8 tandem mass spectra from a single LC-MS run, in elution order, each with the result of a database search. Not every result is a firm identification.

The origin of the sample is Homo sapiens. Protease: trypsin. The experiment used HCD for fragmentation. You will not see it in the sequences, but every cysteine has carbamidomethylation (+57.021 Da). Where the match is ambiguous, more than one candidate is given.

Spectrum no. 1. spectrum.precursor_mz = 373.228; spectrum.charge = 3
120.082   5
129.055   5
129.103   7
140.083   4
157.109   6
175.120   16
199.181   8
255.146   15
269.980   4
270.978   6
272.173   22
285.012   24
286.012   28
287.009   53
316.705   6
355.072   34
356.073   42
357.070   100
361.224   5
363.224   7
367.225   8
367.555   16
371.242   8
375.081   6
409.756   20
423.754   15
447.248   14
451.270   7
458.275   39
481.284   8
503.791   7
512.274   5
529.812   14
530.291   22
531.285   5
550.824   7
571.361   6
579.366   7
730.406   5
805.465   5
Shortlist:
1) RRFSLSVPR (confidence 99%)
Modified residues: none | Monoisotopic mass: 1116.6516 Da | Observed mass: 1116.662 Da
Fragment ions: 120.08: F immonium, 157.11: b_2++, 175.12: y_1, 255.15: y_2-NH3, 272.17: y_2, 367.23: precursor-H2O+++, 367.56: precursor-NH3+++, 371.24: y_3, 423.75: b_7++, 458.28: y_4, 481.28: y_8++, 530.29: b_4-NH3, 571.36: y_5, 730.41: b_6-NH3, 805.47: y_7

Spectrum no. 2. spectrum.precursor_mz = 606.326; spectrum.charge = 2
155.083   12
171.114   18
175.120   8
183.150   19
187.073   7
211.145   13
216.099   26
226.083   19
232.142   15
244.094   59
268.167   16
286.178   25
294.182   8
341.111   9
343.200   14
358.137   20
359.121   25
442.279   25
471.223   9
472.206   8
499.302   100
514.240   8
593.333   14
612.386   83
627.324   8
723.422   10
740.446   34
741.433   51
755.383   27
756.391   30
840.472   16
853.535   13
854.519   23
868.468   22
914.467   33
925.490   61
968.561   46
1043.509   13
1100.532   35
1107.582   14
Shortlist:
1) NENLQ(deam)LGPLGR (confidence 75%)
2) NEN(deam)LQLGPLGR (confidence 25%)
These differ only in where the modification sits.
Observed mass: 1210.637 Da
Fragment ions (best match): 155.08: int(GP), 171.11: int(LG), 175.12: y_1, 183.15: int(PL-CO), 211.15: int(PL), 216.10: a_2, 226.08: b_2-H2O, 232.14: y_2, 244.09: b_2, 268.17: int(LGP), 341.11: b_3-NH3, 358.14: b_3, 442.28: y_4, 471.22: b_4, 499.30: y_5, 612.39: y_6, 741.43: y_7, 854.52: y_8, 968.56: y_9

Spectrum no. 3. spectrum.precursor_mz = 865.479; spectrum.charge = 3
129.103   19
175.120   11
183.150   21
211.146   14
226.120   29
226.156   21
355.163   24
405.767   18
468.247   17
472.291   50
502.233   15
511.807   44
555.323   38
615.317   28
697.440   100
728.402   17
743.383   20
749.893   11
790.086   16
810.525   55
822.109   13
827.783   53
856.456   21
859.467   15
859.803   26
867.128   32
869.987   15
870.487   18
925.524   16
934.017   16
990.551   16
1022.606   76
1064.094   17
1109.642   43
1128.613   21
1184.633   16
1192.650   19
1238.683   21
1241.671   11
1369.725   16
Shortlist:
1) LPQEFLQKLQMESPDLPKPLSR (confidence 99%)
Modified residues: none | Monoisotopic mass: 2593.3938 Da | Observed mass: 2593.415 Da
Fragment ions: 175.12: y_1, 183.15: a_2, 211.15: b_2, 226.12: int(PQ), 226.16: int(PK), 355.16: int(PQE), 405.77: y_7++, 468.25: b_4, 472.29: y_4, 502.23: int(PQEF), 511.81: y_9++, 555.32: y_10++, 615.32: b_5, 697.44: y_6, 728.40: b_6, 810.53: y_7, 827.78: y_21+++, 856.46: b_7, 859.47: precursor-H2O+++, 859.80: precursor-NH3+++, 869.99: y_15++, 870.49: y_15++ 13C, 934.02: y_16++, 990.55: y_17++, 1022.61: y_9, 1064.09: y_18++, 1109.64: y_10, 1128.61: y_19++, 1192.65: y_20++, 1238.68: y_11, 1369.73: y_12

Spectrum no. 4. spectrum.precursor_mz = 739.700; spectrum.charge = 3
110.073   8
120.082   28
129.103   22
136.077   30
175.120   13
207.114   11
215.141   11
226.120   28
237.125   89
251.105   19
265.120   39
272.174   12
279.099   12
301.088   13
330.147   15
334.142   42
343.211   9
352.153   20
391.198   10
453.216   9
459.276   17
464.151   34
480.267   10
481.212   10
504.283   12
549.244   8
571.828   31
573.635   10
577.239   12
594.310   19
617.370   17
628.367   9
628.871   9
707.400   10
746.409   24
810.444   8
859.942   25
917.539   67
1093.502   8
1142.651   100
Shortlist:
1) (carb)-TYSFPCYLPQPLINHAPR (confidence 90%)
Modified residues: carbamylation on the N-terminus | Monoisotopic mass: 2216.0837 Da | Observed mass: 2216.078 Da
Fragment ions: 110.07: H immonium, 120.08: F immonium, 136.08: Y immonium, 175.12: y_1, 226.12: int(PQ), 251.11: int(YS), 272.17: y_2, 343.21: y_3, 459.28: y_8++, 480.27: y_4, 571.83: y_10++, 594.31: y_5, 628.37: y_11++, 628.87: y_11++ 13C, 707.40: y_6, 917.54: y_8, 1142.65: y_10

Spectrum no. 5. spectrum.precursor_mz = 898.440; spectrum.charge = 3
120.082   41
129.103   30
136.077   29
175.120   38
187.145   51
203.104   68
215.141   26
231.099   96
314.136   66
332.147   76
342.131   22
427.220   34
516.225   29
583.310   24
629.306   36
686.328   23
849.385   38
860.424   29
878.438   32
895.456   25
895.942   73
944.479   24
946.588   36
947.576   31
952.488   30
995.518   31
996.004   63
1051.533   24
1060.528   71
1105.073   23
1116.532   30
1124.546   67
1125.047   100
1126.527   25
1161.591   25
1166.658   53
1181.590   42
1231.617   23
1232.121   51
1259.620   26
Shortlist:
1) TETIEESLAEFTEQFNQLHN(deam)RR (confidence 55%)
2) TETIEESLAEFTEQFN(deam)QLHNRR (confidence 20%)
3) TETIEESLAEFTEQFNQ(deam)LHNRR (confidence 10%)
4) TETIEESLAEFTEQ(deam)FNQLHNRR (confidence 10%)
These differ only in where the modification sits.
Observed mass: 2692.298 Da
Fragment ions (best match): 120.08: F immonium, 175.12: y_1, 187.15: int(TI-CO), 203.10: a_2, 215.14: int(TI), 231.10: b_2, 314.14: b_3-H2O, 332.15: b_3, 427.22: b_4-H2O, 583.31: y_4, 860.42: y_13++, 895.94: y_14++, 952.49: y_15++, 996.00: y_16++, 1051.53: y_17-H2O++, 1060.53: y_17++, 1116.53: y_18-NH3++, 1124.55: b_19++, 1125.05: y_18++, 1181.59: y_19++, 1232.12: y_20++

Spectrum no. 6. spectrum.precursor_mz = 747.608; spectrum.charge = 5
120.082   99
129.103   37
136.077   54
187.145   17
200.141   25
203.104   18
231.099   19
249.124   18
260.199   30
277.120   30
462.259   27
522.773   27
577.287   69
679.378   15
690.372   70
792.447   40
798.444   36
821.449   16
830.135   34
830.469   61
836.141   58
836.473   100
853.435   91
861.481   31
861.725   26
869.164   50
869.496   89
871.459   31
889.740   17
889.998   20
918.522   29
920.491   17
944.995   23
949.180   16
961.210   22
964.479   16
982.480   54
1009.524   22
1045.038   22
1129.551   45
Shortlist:
1) NLKHANIVTLHDLIHTDRSLTLVFEYLDSDLK (confidence 90%)
Modified residues: none | Monoisotopic mass: 3732.9839 Da | Observed mass: 3733.004 Da
Fragment ions: 120.08: F immonium, 129.10: y_1-H2O, 136.08: Y immonium, 200.14: a_2, 249.12: int(FE-CO), 260.20: y_2, 277.12: int(FE), 462.26: y_4, 577.29: y_5, 690.37: y_6, 798.44: b_21+++, 836.14: b_22+++, 836.47: b_22+++ 13C, 853.44: y_7, 869.16: b_23+++, 869.50: b_23+++ 13C, 961.21: b_25+++, 982.48: y_8, 1129.55: y_9

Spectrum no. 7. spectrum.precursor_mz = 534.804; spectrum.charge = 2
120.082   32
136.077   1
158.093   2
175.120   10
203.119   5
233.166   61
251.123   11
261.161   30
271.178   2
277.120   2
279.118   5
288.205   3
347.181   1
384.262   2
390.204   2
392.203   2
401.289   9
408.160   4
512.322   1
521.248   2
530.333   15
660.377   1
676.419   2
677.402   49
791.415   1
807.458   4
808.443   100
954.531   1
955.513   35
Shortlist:
1) IFMFQ(deam)LLR (confidence 70%)
2) LFMFQ(deam)LLR (confidence 25%)
I/L variants: identical fragment masses.
Observed mass: 1067.593 Da
Fragment ions (best match): 120.08: F immonium, 158.09: y_1-NH3, 175.12: y_1, 233.17: a_2, 251.12: int(FM-CO), 261.16: b_2, 271.18: y_2-NH3, 277.12: int(FQ(deam)), 279.12: int(FM), 288.21: y_2, 384.26: y_3-NH3, 390.20: int(FQ(deam)L), 392.20: b_3, 401.29: y_3, 408.16: int(MFQ(deam)), 512.32: y_4-H2O, 521.25: int(MFQ(deam)L), 530.33: y_4, 660.38: y_5-NH3, 677.40: y_5, 791.42: y_6-NH3, 808.44: y_6, 955.51: y_7

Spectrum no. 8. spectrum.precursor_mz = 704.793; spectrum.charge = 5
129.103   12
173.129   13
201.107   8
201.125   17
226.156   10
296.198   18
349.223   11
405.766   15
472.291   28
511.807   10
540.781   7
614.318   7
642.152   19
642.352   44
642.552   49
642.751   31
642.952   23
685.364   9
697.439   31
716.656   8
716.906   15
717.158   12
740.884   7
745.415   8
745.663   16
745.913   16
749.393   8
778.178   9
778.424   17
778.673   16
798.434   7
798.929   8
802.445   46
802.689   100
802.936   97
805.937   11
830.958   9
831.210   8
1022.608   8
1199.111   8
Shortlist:
1) LSLPMDIRLPQEFLQKLQMESPDLPKPLSR (confidence 90%)
Modified residues: none | Monoisotopic mass: 3518.8993 Da | Observed mass: 3518.929 Da
Fragment ions: 173.13: a_2, 201.13: b_2, 296.20: b_3-H2O, 349.22: y_6++, 405.77: y_7++, 472.29: y_4, 511.81: y_9++, 642.15: y_27^5, 642.35: y_27^5 13C, 642.55: y_27^5 13C2, 642.75: y_27^5 13C3, 685.36: y_12++, 697.44: y_6, 740.88: y_13-NH3++, 749.39: y_13++, 805.94: y_14++, 1022.61: y_9